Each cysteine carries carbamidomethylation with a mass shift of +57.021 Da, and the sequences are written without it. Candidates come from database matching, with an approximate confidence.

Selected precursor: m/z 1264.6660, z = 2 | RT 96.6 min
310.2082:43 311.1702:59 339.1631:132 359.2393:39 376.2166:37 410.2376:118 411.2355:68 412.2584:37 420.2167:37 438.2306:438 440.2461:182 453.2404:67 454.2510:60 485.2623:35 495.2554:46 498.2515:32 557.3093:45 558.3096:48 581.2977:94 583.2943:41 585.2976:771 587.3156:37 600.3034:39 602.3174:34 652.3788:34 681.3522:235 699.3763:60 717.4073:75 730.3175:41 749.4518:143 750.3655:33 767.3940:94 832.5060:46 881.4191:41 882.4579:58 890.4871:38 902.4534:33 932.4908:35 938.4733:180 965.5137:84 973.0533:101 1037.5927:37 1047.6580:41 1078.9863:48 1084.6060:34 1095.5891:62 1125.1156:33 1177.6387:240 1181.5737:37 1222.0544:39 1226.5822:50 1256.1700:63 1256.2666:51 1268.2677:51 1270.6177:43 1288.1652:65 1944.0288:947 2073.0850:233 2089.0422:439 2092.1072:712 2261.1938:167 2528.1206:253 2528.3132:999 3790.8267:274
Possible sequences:
* [-17.0265]-QGVAVFPAQGVQVSPSYLDLLQTK | 0.90
Modifications: cyclisation to pyroglutamate on the N-terminus; Intensity explained: 53%; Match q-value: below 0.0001; Source protein: Serpin domain-containing protein (LOC116061130, A0A8C9Z364); Protein positions: 115-138; Measured neutral mass: 2527.317 Da
Ion assignments: 376.2166 -> y3; 717.4073 -> y6; 1177.6387 -> y10; 1944.0288 -> y18; 1095.5891 -> y20^2; 2261.1938 -> y21; 339.1631 -> b4; 438.2306 -> b5; 585.2976 -> b6; 938.4733 -> b10; 2073.0850 -> y19-H2O; 420.2167 -> b5-H2O; 311.1702 -> a4; 410.2376 -> a5; 2528.3132 -> precursor; 453.2404 -> int. PAQGV; 581.2977 -> int. PAQGVQ

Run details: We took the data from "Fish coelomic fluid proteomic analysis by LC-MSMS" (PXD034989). Digestion protease: trypsin. Instrument of acquisition: timsTOF Pro.